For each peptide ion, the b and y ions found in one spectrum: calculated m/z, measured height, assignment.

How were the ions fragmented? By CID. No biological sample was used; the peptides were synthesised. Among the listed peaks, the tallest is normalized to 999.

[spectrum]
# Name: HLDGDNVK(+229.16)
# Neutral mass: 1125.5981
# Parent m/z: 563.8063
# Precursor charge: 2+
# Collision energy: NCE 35
# Ion m/z	rel. int.	label
251.150	441	b2
366.177	139	b3
376.276	302	y1
423.199	46	b4
475.344	93	y2
495.277	232	y7^2
538.226	256	b5
589.387	302	y3
652.269	46	b6
704.414	23	y4
751.337	93	b7
761.435	372	y5
876.462	999	y6
989.547	139	y7

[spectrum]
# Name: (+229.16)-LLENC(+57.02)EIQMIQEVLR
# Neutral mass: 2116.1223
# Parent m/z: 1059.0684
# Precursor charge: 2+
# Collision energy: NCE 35
# Ion m/z	rel. int.	label
343.254	529	b1
387.271	230	y3
456.338	579	b2
516.314	140	y4
585.381	859	b3
644.373	440	y5
699.424	440	b4
757.457	410	y6
831.403	160	y13^2
859.455	260	b5
887.945	20	y14^2
888.497	539	y7
988.497	999	b6
1016.556	679	y8
1101.581	639	b7
1129.640	679	y9
1229.640	729	b8
1258.682	380	y10
1360.680	599	b9
1418.713	490	y11
1473.764	589	b10
1532.756	989	y12
1601.823	160	b11
1661.799	719	y13
1730.865	230	b12
1774.883	709	y14
1829.934	100	b13
1943.018	190	b14

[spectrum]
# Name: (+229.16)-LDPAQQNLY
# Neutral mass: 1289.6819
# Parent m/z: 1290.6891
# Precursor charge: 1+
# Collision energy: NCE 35
# Ion m/z	rel. int.	label
458.281	899	b2
537.267	10	y4
555.334	30	b3
626.371	150	b4
665.325	10	y5
754.430	330	b5
833.415	400	y7
882.488	360	b6
948.442	60	y8
996.531	729	b7
1109.615	999	b8